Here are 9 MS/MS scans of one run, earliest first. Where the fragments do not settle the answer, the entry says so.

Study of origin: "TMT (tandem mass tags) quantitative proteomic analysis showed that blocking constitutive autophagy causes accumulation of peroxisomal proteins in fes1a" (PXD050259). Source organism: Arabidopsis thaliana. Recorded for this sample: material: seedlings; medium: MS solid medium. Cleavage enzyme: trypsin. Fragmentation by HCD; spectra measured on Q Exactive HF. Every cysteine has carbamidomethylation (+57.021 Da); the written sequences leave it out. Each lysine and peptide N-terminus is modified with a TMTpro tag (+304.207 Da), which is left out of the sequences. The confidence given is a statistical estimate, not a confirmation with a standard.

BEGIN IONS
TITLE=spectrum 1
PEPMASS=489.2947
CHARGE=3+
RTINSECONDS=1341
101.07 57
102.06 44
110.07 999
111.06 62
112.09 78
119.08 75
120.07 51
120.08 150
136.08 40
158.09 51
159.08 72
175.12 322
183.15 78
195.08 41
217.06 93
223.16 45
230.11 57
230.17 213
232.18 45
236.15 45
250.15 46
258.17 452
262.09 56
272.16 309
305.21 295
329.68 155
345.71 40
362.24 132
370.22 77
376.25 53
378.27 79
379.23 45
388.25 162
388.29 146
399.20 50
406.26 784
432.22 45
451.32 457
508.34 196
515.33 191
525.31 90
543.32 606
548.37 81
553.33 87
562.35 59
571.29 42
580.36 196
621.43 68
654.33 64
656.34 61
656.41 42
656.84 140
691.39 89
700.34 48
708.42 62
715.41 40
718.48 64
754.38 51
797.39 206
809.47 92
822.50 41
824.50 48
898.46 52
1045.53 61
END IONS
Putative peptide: THITQEK via the M+1 peak
Posterior probability: 99%
Other candidates: -
Modified residues: only the fixed ones
Calculated mass: 1463.8593 Da
Matched intensity: 53%
Residues the ladder does not order: none
Labelled peaks:
| m/z | ion |
|---|---|
| 451.32 | y1 |
| 580.36 | y2 |
| 708.42 | y3 |
| 809.47 | y4 |
| 406.26 | b1 |
| 543.32 | b2 |
| 272.16 | b2++ |
| 656.41 | b3 |
| 379.23 | b4++ |
| 562.35 | y2-H2O |
| 691.39 | y3-NH3 |
| 345.71 | y3-H2O++ |
| 525.31 | b2-H2O |
| 370.22 | b4-H2O++ |
| 378.27 | a1 |
| 515.33 | a2 |
| 230.11 | internal TQ |
| 101.07 | imm. Q |
| 102.06 | imm. E |
| 110.07 | imm. H |
| 305.21 | cleaved tag |

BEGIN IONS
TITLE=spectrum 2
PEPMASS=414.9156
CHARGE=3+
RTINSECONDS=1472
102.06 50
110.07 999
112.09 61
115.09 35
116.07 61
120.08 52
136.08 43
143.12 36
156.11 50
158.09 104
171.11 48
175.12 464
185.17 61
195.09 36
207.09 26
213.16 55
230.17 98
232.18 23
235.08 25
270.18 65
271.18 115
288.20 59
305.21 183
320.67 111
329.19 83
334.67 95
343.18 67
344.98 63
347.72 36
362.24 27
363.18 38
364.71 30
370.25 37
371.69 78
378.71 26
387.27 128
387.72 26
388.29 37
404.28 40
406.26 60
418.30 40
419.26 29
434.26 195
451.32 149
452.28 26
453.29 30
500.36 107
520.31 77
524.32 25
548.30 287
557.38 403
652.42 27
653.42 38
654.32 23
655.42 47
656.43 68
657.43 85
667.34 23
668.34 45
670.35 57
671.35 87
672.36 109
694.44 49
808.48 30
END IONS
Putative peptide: ENHGIVIR via the M+1 peak
Posterior probability: 35%
Other candidates: ENHGLVIR via the M+1 peak, probability 30%; ENHGIVLR via the M+1 peak, probability 30%
Labelled peaks, taking the likeliest candidate:
| m/z | ion |
|---|---|
| 175.12 | y1 |
| 288.20 | y2 |
| 387.27 | y3 |
| 500.36 | y4 |
| 557.38 | y5 |
| 694.44 | y6 |
| 347.72 | y6++ |
| 808.48 | y7 |
| 434.26 | b1 |
| 548.30 | b2 |
| 343.18 | b3++ |
| 371.69 | b4++ |
| 158.09 | y1-NH3 |
| 271.18 | y2-NH3 |
| 370.25 | y3-NH3 |
| 668.34 | b3-NH3 |
| 334.67 | b3-NH3++ |
| 363.18 | b4-NH3++ |
| 406.26 | a1 |
| 520.31 | a2 |
| 143.12 | internal GI-CO |
| 171.11 | internal GI |
| 185.17 | internal IV-CO |
| 195.09 | internal HG |
| 213.16 | internal IV |
| 270.18 | internal GIV |
| 102.06 | imm. E |
| 110.07 | imm. H |
| 112.09 | imm. R-NH3 |
| 305.21 | cleaved tag |

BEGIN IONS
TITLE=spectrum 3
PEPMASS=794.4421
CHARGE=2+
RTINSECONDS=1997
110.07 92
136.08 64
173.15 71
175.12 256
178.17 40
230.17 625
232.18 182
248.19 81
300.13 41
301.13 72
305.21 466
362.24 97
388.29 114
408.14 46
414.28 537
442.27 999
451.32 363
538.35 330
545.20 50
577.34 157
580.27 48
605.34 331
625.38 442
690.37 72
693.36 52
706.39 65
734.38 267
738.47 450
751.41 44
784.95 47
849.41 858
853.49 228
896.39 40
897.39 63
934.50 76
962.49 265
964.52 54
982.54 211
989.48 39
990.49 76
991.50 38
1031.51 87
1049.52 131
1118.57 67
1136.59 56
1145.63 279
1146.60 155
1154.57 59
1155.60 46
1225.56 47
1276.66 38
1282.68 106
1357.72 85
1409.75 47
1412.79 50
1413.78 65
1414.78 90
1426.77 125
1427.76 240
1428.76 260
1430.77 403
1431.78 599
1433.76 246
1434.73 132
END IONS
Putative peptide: HYEDLSSK via the M+1 peak
Posterior probability: 99%
Other candidates: -
Modified residues: only the fixed ones
Calculated mass: 1585.8597 Da
Matched intensity: 55%
Residues the ladder does not order: none
Labelled peaks:
| m/z | ion |
|---|---|
| 451.32 | y1 |
| 538.35 | y2 |
| 625.38 | y3 |
| 738.47 | y4 |
| 853.49 | y5 |
| 982.54 | y6 |
| 442.27 | b1 |
| 605.34 | b2 |
| 734.38 | b3 |
| 849.41 | b4 |
| 962.49 | b5 |
| 1049.52 | b6 |
| 964.52 | y6-H2O |
| 1031.51 | b6-H2O |
| 414.28 | a1 |
| 577.34 | a2 |
| 706.39 | a3 |
| 934.50 | a5 |
| 408.14 | internal YED |
| 110.07 | imm. H |
| 136.08 | imm. Y |
| 305.21 | cleaved tag |

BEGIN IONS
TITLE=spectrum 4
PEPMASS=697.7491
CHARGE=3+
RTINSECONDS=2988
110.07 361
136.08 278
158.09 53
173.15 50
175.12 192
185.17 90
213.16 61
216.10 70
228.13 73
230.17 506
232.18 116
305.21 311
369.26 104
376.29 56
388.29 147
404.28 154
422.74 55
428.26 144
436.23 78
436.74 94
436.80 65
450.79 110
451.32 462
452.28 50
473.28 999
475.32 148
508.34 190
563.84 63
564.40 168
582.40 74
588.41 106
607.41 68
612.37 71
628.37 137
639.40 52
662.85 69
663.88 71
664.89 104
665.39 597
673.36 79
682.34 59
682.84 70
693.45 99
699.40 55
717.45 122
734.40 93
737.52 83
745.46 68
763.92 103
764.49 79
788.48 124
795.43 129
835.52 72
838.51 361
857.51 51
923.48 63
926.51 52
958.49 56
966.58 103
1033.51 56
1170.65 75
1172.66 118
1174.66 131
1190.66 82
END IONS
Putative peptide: KYPEEAAELK via the M+1 peak
Posterior probability: 99%
Other candidates: -
Modified residues: only the fixed ones
Calculated mass: 2089.2241 Da
Matched intensity: 27%
Residues the ladder does not order: P3-E4
Labelled peaks:
| m/z | ion |
|---|---|
| 451.32 | y1 |
| 564.40 | y2 |
| 693.45 | y3 |
| 764.49 | y4 |
| 835.52 | y5 |
| 1190.66 | y8 |
| 737.52 | b1 |
| 369.26 | b1++ |
| 450.79 | b2++ |
| 563.84 | b4++ |
| 628.37 | b5++ |
| 663.88 | b6++ |
| 699.40 | b7++ |
| 763.92 | b8++ |
| 1172.66 | y8-H2O |
| 136.08 | imm. Y |
| 305.21 | cleaved tag |

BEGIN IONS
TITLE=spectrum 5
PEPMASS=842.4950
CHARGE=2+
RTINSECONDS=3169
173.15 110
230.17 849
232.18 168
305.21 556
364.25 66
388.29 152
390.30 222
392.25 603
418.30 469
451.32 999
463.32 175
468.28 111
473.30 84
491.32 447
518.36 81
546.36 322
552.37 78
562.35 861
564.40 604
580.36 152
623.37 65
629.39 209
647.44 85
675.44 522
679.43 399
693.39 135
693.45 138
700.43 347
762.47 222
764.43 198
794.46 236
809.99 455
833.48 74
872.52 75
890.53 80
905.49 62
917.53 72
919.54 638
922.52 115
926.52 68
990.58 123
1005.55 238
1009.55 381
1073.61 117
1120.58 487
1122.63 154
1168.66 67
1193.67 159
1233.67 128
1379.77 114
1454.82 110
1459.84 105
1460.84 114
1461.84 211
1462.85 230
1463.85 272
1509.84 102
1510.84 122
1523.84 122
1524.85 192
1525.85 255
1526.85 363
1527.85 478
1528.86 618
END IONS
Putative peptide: SVALSQDDLK
Posterior probability: 99%
Other candidates: -
Modified residues: only the fixed ones
Calculated mass: 1682.9700 Da
Matched intensity: 47%
Residues the ladder does not order: none
Labelled peaks:
| m/z | ion |
|---|---|
| 451.32 | y1 |
| 564.40 | y2 |
| 679.43 | y3 |
| 794.46 | y4 |
| 922.52 | y5 |
| 1009.55 | y6 |
| 1122.63 | y7 |
| 1193.67 | y8 |
| 392.25 | b1 |
| 491.32 | b2 |
| 562.35 | b3 |
| 675.44 | b4 |
| 762.47 | b5 |
| 890.53 | b6 |
| 1005.55 | b7 |
| 1120.58 | b8 |
| 1233.67 | b9 |
| 905.49 | y5-NH3 |
| 473.30 | b2-H2O |
| 872.52 | b6-H2O |
| 364.25 | a1 |
| 463.32 | a2 |
| 647.44 | a4 |
| 833.48 | parent-H2O++ |
| 305.21 | cleaved tag |

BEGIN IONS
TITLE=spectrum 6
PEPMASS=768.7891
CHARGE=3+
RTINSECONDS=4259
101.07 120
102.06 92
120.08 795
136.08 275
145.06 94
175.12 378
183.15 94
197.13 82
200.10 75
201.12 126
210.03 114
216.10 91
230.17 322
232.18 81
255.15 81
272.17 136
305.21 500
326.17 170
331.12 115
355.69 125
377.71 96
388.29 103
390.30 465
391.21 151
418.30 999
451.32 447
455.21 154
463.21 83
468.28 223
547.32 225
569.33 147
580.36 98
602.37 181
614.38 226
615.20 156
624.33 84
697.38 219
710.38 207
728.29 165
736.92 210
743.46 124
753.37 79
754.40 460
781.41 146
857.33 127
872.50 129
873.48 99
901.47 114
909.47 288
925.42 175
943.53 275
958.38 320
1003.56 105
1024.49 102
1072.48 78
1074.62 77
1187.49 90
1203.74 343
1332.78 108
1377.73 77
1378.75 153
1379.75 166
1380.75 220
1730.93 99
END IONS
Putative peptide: IPLDEVEPASEIVKR via the M+1 peak
Posterior probability: 85%
Other candidates: another sequence or form, probability 15%
Modified residues: only the fixed ones
Calculated mass: 2302.3393 Da
Matched intensity: 31%
Residues the ladder does not order: P2-D4, P8-K14
Labelled peaks:
| m/z | ion |
|---|---|
| 175.12 | y1 |
| 1203.74 | y8 |
| 602.37 | y8++ |
| 1332.78 | y9 |
| 943.53 | y14++ |
| 418.30 | b1 |
| 743.46 | b4 |
| 872.50 | b5 |
| 390.30 | a1 |
| 326.17 | internal PLD |
| 455.21 | internal PLDE |
| 102.06 | imm. E |
| 305.21 | cleaved tag |

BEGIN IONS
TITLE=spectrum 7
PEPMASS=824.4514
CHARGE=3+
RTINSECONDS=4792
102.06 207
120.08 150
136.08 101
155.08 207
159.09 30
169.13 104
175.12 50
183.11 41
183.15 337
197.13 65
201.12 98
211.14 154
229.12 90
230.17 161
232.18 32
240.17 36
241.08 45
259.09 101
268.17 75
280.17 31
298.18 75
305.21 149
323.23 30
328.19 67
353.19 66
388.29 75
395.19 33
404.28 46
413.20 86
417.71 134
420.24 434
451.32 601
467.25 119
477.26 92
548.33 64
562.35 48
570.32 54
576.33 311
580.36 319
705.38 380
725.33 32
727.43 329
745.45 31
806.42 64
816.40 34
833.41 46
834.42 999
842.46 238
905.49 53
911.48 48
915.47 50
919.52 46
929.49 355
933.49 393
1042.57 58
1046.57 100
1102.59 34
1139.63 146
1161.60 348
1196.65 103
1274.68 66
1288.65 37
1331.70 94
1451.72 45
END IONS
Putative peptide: N(+0.98)GVEEVLDLGPLSDFEK via the M+1 peak
Posterior probability: 90%
Other candidates: -
Modified residues: deamidation on N1
Calculated mass: 2469.3136 Da
Matched intensity: 85%
Residues the ladder does not order: none
Labelled peaks:
| m/z | ion |
|---|---|
| 451.32 | y1 |
| 580.36 | y2 |
| 727.43 | y3 |
| 842.46 | y4 |
| 929.49 | y5 |
| 1042.57 | y6 |
| 1139.63 | y7 |
| 570.32 | y7++ |
| 1196.65 | y8 |
| 420.24 | b1 |
| 477.26 | b2 |
| 576.33 | b3 |
| 705.38 | b4 |
| 834.42 | b5 |
| 933.49 | b6 |
| 1046.57 | b7 |
| 1161.60 | b8 |
| 1274.68 | b9 |
| 1331.70 | b10 |
| 562.35 | y2-H2O |
| 911.48 | y5-H2O |
| 816.40 | b5-H2O |
| 915.47 | b6-H2O |
| 548.33 | a3 |
| 806.42 | a5 |
| 905.49 | a6 |
| 155.08 | internal GP |
| 183.11 | internal LS-H2O |
| 183.15 | internal PL-CO |
| 201.12 | internal LS |
| 211.14 | internal PL |
| 229.12 | internal VE |
| 241.08 | internal EE-H2O |
| 259.09 | internal EE |
| 268.17 | internal LGP |
| 280.17 | internal PLS-H2O |
| 298.18 | internal PLS |
| 328.19 | internal VLD |
| 413.20 | internal PLSD |
| 102.06 | imm. E |
| 120.08 | imm. F |
| 305.21 | cleaved tag |

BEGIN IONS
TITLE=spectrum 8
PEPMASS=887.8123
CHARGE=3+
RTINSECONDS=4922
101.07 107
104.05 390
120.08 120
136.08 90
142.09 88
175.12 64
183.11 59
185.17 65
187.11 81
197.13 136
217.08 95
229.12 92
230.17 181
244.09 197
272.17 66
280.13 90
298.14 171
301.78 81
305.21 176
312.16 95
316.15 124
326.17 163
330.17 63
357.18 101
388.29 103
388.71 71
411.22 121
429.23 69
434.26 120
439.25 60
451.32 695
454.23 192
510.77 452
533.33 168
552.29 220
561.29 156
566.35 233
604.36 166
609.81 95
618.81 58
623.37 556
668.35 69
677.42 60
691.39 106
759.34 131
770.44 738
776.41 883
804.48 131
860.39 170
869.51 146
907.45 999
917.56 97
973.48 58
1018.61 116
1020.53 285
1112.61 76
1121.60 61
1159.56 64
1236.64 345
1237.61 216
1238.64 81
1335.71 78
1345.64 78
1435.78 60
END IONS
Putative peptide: EVAGDMITDVVLDQVFGDK via the M+2 peak
Posterior probability: 98%
Other candidates: -
Modified residues: only the fixed ones
Calculated mass: 2658.4072 Da
Matched intensity: 59%
Residues the ladder does not order: G4-D5, T8-Q14
Labelled peaks:
| m/z | ion |
|---|---|
| 451.32 | y1 |
| 566.35 | y2 |
| 623.37 | y3 |
| 770.44 | y4 |
| 869.51 | y5 |
| 434.26 | b1 |
| 533.33 | b2 |
| 604.36 | b3 |
| 776.41 | b5 |
| 907.45 | b6 |
| 1020.53 | b7 |
| 217.08 | internal TD |
| 229.12 | internal LD |
| 244.09 | internal DQ |
| 298.14 | internal TDV-H2O |
| 312.16 | internal ITD-H2O |
| 316.15 | internal TDV |
| 330.17 | internal ITD |
| 357.18 | internal LDQ |
| 429.23 | internal ITDV |
| 101.07 | imm. Q |
| 104.05 | imm. M |
| 120.08 | imm. F |
| 305.21 | cleaved tag |

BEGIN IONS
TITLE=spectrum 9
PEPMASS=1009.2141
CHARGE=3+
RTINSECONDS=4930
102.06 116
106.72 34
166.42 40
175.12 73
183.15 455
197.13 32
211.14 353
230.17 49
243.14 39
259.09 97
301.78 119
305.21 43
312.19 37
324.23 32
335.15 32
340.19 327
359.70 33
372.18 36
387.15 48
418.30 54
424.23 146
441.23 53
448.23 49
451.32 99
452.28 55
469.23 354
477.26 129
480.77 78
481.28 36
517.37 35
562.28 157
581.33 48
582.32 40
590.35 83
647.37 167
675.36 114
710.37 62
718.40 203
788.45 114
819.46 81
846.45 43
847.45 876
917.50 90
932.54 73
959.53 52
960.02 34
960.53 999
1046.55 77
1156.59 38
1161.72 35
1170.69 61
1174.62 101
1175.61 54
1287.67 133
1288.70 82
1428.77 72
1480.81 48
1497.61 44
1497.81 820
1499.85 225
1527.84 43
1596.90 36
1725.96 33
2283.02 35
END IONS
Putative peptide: GDLGAELPIEEVPILQEEIINLCR via the M+1 peak
Posterior probability: 99%
Other candidates: -
Modified residues: only the fixed ones
Calculated mass: 3023.6174 Da
Matched intensity: 77%
Residues the ladder does not order: G1-D2, P8-E11, P13-I14, L15-E17
Labelled peaks:
| m/z | ion |
|---|---|
| 175.12 | y1 |
| 335.15 | y2 |
| 448.23 | y3 |
| 562.28 | y4 |
| 675.36 | y5 |
| 788.45 | y6 |
| 917.50 | y7 |
| 1287.67 | y10 |
| 1497.81 | y12 |
| 1596.90 | y13 |
| 477.26 | b2 |
| 590.35 | b3 |
| 647.37 | b4 |
| 718.40 | b5 |
| 847.45 | b6 |
| 960.53 | b7 |
| 1527.84 | b12 |
| 819.46 | a6 |
| 932.54 | a7 |
| 183.15 | internal LP-CO |
| 197.13 | internal VP |
| 211.14 | internal LP |
| 243.14 | internal EL |
| 259.09 | internal EE |
| 324.23 | internal LPI |
| 340.19 | internal ELP |
| 372.18 | internal IEE |
| 387.15 | internal QEE |
| 452.28 | internal PILQ |
| 469.23 | internal PIEE |
| 581.33 | internal PILQE |
| 710.37 | internal PILQEE |
| 102.06 | imm. E |
| 305.21 | cleaved tag |